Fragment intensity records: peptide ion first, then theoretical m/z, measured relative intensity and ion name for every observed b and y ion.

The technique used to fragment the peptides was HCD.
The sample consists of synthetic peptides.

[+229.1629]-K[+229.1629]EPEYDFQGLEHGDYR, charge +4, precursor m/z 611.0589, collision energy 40
175.119 9 y1
294.218 2 b1^2
324.148 10 y5^2
338.182 62 y2
358.739 13 b2^2
407.265 2 b3^2
453.209 2 y3
471.787 25 b4^2
510.231 15 y4
553.318 10 b5^2
587.428 3 b1
610.832 100 b6^2
647.290 17 y5
684.366 16 b7^2
716.471 5 b2
748.395 11 b8^2
776.332 10 y6
776.906 16 b9^2
833.448 2 b10^2
889.416 3 y7
897.969 1 b11^2
942.566 2 b4
946.438 10 y8
1074.496 1 y9
1220.656 4 b6
1367.725 1 b7

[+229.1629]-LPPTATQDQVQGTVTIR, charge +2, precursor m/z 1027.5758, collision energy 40
175.119 46 y1
288.203 8 y2
343.254 100 b1
389.251 11 y3
440.307 9 b2
488.319 8 y4
589.367 5 y5
646.388 19 y6
709.445 7 b5
774.447 21 y7
810.492 3 b6
856.452 14 y16^2
873.515 16 y8
1001.574 86 y9
1053.578 5 b8
1116.601 27 y10
1181.636 5 b9
1244.659 17 y11
1280.705 2 b10
1345.707 21 y12
1416.744 19 y13
1517.792 16 y14
1614.845 22 y15
1711.897 48 y16

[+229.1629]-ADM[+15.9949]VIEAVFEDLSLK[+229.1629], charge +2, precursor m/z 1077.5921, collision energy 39
301.207 21 b1
376.276 61 y1
416.234 100 b2
489.360 28 y2
563.270 18 b3
576.392 31 y3
662.338 12 b4
689.476 38 y4
775.422 6 b5
796.461 1 y12^2
804.503 14 y5
904.465 10 b6
933.545 8 y6
975.502 9 b7
1074.570 4 b8
1080.614 15 y7
1179.682 6 y8
1250.719 7 y9
1379.762 6 y10
1465.708 1 b11
1492.846 4 y11
1591.914 2 y12

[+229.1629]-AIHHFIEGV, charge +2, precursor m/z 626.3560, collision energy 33
118.086 2 y1
175.108 1 y2
301.207 3 b1
304.150 3 y3
344.708 93 b4^2
414.291 10 b2
417.234 3 y4
418.242 100 b5^2
474.784 41 b6^2
539.306 44 b7^2
551.350 51 b3
564.303 2 y5
567.817 17 b8^2
688.409 19 b4
701.362 5 y6
835.478 6 b5
838.421 1 y7
948.562 1 b6

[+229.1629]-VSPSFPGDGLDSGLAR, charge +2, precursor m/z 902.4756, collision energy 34
175.119 30 y1
246.156 4 y2
329.239 57 b1
359.240 2 y3
416.271 47 b2
503.294 100 y5
529.267 3 y11^2
600.355 18 b4
618.321 5 y6
731.405 1 y7
747.424 29 b5
788.426 80 y8
903.453 3 y9
960.474 5 y10
1016.525 18 b8
1057.527 32 y11
1073.547 5 b9
1186.631 3 b10
1204.596 6 y12
1291.628 7 y13
1301.657 8 b11
1388.690 24 b12
1445.711 4 b13
1475.713 20 y15
1558.795 1 b14
1629.832 4 b15

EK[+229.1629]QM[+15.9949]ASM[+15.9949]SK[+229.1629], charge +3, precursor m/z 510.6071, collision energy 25
305.675 26 y3^2
308.187 22 b3^2
349.191 35 y4^2
376.276 30 y1
381.704 40 b4^2
384.710 13 y5^2
417.223 46 b5^2
458.227 14 y6^2
460.739 23 b6^2
463.308 100 y2
522.257 8 y7^2
534.257 11 b7^2
610.343 74 y3
615.366 28 b3
697.375 83 y4
762.402 12 b4
768.412 36 y5
833.439 12 b5
920.471 4 b6

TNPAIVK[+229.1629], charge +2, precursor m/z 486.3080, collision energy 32
216.098 27 b2
313.151 6 b3
376.276 51 y1
378.763 75 y5^2
384.188 13 b4
435.784 1 y6^2
475.344 100 y2
497.272 3 b5
588.428 61 y3
659.465 26 y4
756.518 30 y5

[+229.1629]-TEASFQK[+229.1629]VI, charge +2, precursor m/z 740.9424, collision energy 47
231.170 15 y2
331.218 53 b1
460.260 100 b2
531.298 60 b3
588.428 20 y3
618.330 73 b4
625.861 6 b7^2
675.395 2 b8^2
716.487 8 y4
765.398 25 b5
863.555 5 y5
893.457 28 b6
950.587 3 y6

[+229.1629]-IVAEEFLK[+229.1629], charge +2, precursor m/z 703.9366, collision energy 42
343.254 100 b1
376.276 60 y1
442.323 49 b2
489.360 22 y2
513.360 24 b3
636.428 17 y3
642.402 24 b4
765.471 9 y4
771.445 28 b5
894.513 6 y5
918.513 11 b6
965.551 9 y6
1031.597 3 b7
1064.619 8 y7

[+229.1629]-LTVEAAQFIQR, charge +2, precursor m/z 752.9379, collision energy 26
175.119 49 y1
303.178 10 y2
343.254 100 b1
416.262 8 y3
444.302 43 b2
543.370 32 b3
563.330 8 y4
672.413 57 b4
691.389 10 y5
743.450 31 b5
762.426 19 y6
814.487 23 b6
833.463 55 y7
942.546 42 b7
962.505 45 y8
1061.574 32 y9
1089.614 31 b8
1162.621 94 y10
1202.698 22 b9
1330.757 26 b10

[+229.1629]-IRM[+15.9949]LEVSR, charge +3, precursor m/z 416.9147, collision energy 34
175.119 63 y1
181.113 2 y3^2
250.181 75 b2^2
262.151 36 y2
302.177 3 y5^2
323.699 5 b3^2
343.254 22 b1
361.219 100 y3
380.241 6 b4^2
444.762 21 b5^2
490.262 79 y4
494.297 12 b6^2
499.355 2 b2
537.813 10 b7^2
603.346 26 y5
750.381 2 y6

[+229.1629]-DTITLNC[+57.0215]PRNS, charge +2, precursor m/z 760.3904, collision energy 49
106.050 2 y1
220.093 4 y2
317.142 1 y5^2
345.197 100 b1
376.194 2 y3
446.245 79 b2
473.247 17 y4
559.329 42 b3
633.277 4 y5
660.377 35 b4
747.320 2 y6
773.461 7 b5
860.404 2 y7
887.504 6 b6
961.452 2 y8
1175.584 3 y10